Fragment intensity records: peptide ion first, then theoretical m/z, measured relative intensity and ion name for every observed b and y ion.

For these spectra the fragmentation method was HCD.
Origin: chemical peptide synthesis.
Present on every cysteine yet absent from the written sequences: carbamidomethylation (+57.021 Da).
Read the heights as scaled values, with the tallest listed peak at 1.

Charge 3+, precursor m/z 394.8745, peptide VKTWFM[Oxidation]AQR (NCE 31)
955.445:0.13 (y7), 854.398:0.16 (y6)
668.318:0.34 (y5), 662.366:0.06 (b5)
542.274:0.22 (y8²⁺), 521.250:0.42 (y4)
515.298:0.04 (b4), 427.703:0.02 (y6²⁺)
374.215:1.00 (y3), 334.663:0.02 (y5²⁺)
329.218:0.05 (b3), 303.178:0.21 (y2)
228.171:0.12 (b2), 175.119:0.30 (y1)

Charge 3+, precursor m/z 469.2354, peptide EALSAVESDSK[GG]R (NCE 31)
1092.528:0.03 (y9), 1005.496:0.04 (y8)
934.459:0.16 (y7), 835.390:0.89 (y6)
706.348:1.00 (y5), 619.316:0.30 (y4)
603.310:0.02 (y10²⁺), 571.309:0.03 (b6)
546.768:0.13 (y9²⁺), 504.289:0.32 (y3)
503.252:0.07 (y8²⁺), 472.240:0.06 (b5)
467.733:0.21 (y7²⁺), 418.199:0.07 (y6²⁺)
417.257:0.06 (y2), 401.203:0.02 (b4)
353.678:0.08 (y5²⁺), 314.171:0.02 (b3)
310.162:0.01 (y4²⁺), 252.648:0.02 (y3²⁺)
201.087:0.15 (b2), 175.119:0.10 (y1)

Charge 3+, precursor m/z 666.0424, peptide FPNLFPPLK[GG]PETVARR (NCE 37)
1377.796:0.03 (y11), 1280.743:0.04 (y10)
1183.691:0.03 (y9), 876.499:0.17 (y14²⁺)
828.469:0.20 (y7), 819.478:0.06 (y13²⁺)
762.936:0.27 (y12²⁺), 689.402:1.00 (y11²⁺)
640.875:0.31 (y10²⁺), 602.373:0.05 (y5)
592.349:0.06 (y9²⁺), 535.807:0.06 (y8²⁺)
472.255:0.08 (b4), 359.171:0.12 (b3)
245.128:0.11 (b2), 175.119:0.33 (y1)

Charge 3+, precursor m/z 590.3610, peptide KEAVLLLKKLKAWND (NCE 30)
1228.741:0.03 (y10), 1136.776:0.03 (b10)
1115.657:0.09 (y9), 1002.573:0.14 (y8)
895.598:0.06 (b8), 874.478:0.42 (y7)
820.990:1.00 (y14²⁺), 767.503:0.20 (b7)
761.498:0.15 (b13²⁺), 756.469:0.71 (y13²⁺)
746.383:0.28 (y6), 720.951:0.09 (y12²⁺)
671.416:0.08 (y11²⁺), 668.458:0.11 (b12²⁺)
654.419:0.31 (b6), 633.299:0.15 (y5)
632.939:0.09 (b11²⁺), 614.874:0.05 (y10²⁺)
568.892:0.11 (b10²⁺), 558.332:0.05 (y9²⁺)
541.334:0.20 (b5), 512.350:0.15 (b9²⁺)
505.204:0.06 (y4), 501.790:0.14 (y8²⁺)
437.743:0.14 (y7²⁺), 434.167:0.09 (y3)
428.250:0.08 (b4), 329.182:0.03 (b3)
258.145:0.08 (b2), 248.088:0.26 (y2)
134.045:0.20 (y1)